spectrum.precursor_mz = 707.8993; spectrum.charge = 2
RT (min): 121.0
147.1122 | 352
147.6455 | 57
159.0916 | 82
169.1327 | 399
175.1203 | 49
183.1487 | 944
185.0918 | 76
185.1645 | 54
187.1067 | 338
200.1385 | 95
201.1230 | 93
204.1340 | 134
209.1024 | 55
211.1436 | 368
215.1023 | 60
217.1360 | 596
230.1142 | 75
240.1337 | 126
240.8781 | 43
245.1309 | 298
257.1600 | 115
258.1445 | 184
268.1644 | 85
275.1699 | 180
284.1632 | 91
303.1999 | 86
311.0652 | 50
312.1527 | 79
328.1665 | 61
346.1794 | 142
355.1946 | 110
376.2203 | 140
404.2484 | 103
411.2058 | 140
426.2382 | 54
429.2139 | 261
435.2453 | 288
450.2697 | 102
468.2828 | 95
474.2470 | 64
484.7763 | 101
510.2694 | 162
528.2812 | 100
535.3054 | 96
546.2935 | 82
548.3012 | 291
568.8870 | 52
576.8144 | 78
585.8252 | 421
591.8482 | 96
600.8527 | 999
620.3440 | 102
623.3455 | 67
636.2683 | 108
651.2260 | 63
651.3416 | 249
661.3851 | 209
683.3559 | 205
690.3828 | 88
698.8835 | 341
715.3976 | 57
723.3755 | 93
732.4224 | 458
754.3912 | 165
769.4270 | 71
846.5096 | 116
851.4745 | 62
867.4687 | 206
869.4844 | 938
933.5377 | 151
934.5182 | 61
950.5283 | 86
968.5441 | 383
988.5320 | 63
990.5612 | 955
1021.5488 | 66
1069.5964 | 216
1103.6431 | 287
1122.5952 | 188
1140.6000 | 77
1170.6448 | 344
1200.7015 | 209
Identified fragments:
147.1122: y_1
204.1340: y_2
303.1999: y_3
404.2484: y_4
620.3440: y_6
846.5096: y_8
933.5377: y_9
990.5612: y_10
1103.6431: y_11
1200.7015: y_12
600.8527: y_12++
215.1023: b_2
312.1527: b_3
591.8482: y_12-H2O++
187.1067: a_2
284.1632: a_3
698.8835: precursor-H2O++
240.1337: internal-IGS-H2O
258.1445: internal-IGS
268.1644: internal-PIG
355.1946: internal-PIGS
468.2828: internal-PIGSI
Interpretation: DVPIGSIICITVGK, 99%
PTMs: none
Chemical formula: C63H111N15O19S
Calculated mass: 1413.7901 Da
Precursor mass error: -4.3 ppm
Cleavages seen: 10 of 13
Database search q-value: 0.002
Measured neutral mass: 1413.784 Da
Stretches of unproven order: D1-V2, C9-I10

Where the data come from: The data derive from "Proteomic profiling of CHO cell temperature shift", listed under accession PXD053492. The sample derives from Cricetulus griseus. Proteolytic enzyme: trypsin. Mass spectrometer Orbitrap Eclipse, fragmentation HCD.